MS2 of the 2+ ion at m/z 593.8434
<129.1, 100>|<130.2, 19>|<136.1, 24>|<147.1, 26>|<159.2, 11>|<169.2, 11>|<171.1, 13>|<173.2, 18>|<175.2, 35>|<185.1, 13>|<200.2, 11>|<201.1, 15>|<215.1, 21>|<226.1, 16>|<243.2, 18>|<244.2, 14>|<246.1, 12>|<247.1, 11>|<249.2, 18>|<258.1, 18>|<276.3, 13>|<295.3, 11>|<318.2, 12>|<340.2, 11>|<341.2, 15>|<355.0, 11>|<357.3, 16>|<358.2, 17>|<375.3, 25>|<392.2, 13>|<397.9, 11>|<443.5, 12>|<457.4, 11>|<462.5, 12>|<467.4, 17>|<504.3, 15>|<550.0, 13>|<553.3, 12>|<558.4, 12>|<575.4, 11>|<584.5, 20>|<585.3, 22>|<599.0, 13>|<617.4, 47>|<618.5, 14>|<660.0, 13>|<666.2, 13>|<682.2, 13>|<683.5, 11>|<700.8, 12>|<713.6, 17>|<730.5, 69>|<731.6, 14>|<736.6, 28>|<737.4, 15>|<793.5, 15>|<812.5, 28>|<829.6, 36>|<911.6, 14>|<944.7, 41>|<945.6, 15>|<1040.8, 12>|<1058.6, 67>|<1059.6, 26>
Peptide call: KLREGVLDEK
Confidence in the match: 99%
Mods: none
Theoretical neutral mass: 1185.6717 Da
Mass error: +0.4 ppm
Matched intensity: 23%
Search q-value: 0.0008
Neutral mass: 1185.672 Da
Order not fixed by the main ion series: L2-V6, L7-D8
Peak annotations: 129.1 [y1-H2O+], 147.1 [y1+], 258.1 [y2-H2O+], 276.3 [y2+], 504.3 [y4+], 683.5 [b6+], 911.6 [b8+], 1058.6 [y9+], 1059.6 [y9+ isotope]

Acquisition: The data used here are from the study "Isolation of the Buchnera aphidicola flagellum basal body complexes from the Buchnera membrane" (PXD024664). Source organism: Buchnera aphidicola str. APS (Acyrthosiphon pisum). Tests a procedure to isolate flagellum basal body complexes from the membrane of the aphid endosymbiont Buchnera aphidicola. Samples were taken at five successive purification steps (lysate, pH 10, first spin, third spin, final pellet) and analysed by proteomics to follow the enrichment of flagellum-related proteins. Experimental condition: strain: APS (symbiont of Acyrthosiphon pisum); material: Buchnera cells isolated from pea aphids; host: Acyrthosiphon pisum line LSR1, 4th instar. Peptides were produced with trypsin as the protease. Recorded on Orbitrap Fusion. Fragment tolerance: 0.5 m/z.